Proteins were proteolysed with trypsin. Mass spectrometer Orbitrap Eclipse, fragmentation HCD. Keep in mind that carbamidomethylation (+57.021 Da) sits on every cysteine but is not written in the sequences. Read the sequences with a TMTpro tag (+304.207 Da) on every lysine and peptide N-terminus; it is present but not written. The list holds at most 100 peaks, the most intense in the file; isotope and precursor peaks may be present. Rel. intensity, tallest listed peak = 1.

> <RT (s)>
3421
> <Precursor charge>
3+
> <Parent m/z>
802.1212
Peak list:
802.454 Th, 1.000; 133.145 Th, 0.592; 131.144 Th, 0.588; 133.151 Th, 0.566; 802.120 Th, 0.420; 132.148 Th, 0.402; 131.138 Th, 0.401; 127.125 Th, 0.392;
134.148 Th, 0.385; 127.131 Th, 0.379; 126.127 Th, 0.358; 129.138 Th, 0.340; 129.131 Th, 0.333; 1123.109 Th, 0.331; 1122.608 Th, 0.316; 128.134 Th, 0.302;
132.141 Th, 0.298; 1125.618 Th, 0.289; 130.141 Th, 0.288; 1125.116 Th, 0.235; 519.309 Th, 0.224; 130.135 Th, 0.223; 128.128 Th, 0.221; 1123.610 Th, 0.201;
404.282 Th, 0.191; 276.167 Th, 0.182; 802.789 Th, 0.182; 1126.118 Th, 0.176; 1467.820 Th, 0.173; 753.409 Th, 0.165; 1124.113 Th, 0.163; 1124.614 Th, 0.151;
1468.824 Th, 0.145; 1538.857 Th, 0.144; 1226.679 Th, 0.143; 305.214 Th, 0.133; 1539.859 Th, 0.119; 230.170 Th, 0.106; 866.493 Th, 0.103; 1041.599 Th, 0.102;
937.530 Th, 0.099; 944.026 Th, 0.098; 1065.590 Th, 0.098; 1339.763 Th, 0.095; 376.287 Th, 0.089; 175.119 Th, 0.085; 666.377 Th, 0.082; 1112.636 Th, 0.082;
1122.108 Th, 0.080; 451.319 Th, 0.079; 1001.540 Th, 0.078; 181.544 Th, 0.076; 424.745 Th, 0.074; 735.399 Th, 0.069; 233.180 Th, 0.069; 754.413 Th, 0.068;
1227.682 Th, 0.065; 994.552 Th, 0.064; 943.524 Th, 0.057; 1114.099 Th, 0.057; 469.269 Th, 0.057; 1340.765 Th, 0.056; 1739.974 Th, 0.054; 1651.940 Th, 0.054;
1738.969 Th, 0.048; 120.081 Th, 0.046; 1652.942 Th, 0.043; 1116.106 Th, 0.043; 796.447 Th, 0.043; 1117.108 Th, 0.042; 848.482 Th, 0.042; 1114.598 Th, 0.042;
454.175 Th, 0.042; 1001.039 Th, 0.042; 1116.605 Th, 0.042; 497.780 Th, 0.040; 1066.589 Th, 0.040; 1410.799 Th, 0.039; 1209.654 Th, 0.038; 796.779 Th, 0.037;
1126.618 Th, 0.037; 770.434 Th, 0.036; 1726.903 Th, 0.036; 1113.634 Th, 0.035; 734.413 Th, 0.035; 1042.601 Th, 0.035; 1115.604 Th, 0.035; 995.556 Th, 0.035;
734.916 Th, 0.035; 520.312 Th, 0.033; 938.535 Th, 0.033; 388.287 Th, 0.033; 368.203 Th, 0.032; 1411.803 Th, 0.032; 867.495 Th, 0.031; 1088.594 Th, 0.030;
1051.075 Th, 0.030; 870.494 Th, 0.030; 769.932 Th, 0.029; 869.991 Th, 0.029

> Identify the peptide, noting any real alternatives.
* VDFSLAGALNAGFKETR (prob. 99%)

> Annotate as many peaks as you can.
immonium F (120.081); tag reporter (126.127); tag reporter (127.125); tag reporter (127.131); tag reporter (128.128); tag reporter (128.134); tag reporter (129.131); tag reporter (129.138); tag reporter (130.135); tag reporter (130.141); tag reporter (131.138); tag reporter (131.144); tag reporter (132.141); tag reporter (132.148); tag reporter (133.145); tag reporter (133.151); tag reporter (134.148); y1 (175.119); y2 (276.167); intact tag (305.214); a1 (376.287); b1 (404.282); b2 (519.309); b2 13C (520.312); b3 (666.377); y11²⁺ (734.413); y11²⁺ 13C (734.916); b4-H2O (735.399); b4 (753.409); b4 13C (754.413); y12²⁺ (769.932); y12²⁺ 13C (770.434); precursor-NH3³⁺ (796.447); precursor-NH3³⁺ 13C (796.779); precursor³⁺ (802.120); precursor³⁺ 13C (802.454); precursor³⁺ 13C2 (802.789); b5-H2O (848.482); b5 (866.493); b5 13C (867.495); y14²⁺ (869.991); y14²⁺ 13C (870.494); b6 (937.530); b6 13C (938.535); y15²⁺ (943.524); y15²⁺ 13C (944.026); b7 (994.552); b7 13C (995.556); y16²⁺ (1001.039); y16²⁺ 13C (1001.540); y6 (1041.599); y6 13C (1042.601); b8 (1065.590); b8 13C (1066.589); y7 (1112.636); y7 13C (1113.634); y8-NH3 (1209.654); y8 (1226.679); y8 13C (1227.682); y9 (1339.763); y9 13C (1340.765); y10 (1410.799); y10 13C (1411.803); y11 (1467.820); y11 13C (1468.824); y12 (1538.857); y12 13C (1539.859); y13 (1651.940); y13 13C (1652.942); y14 (1738.969); y14 13C (1739.974)

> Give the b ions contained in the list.
b1, b2, b3, b4, b5, b6, b7 and b8.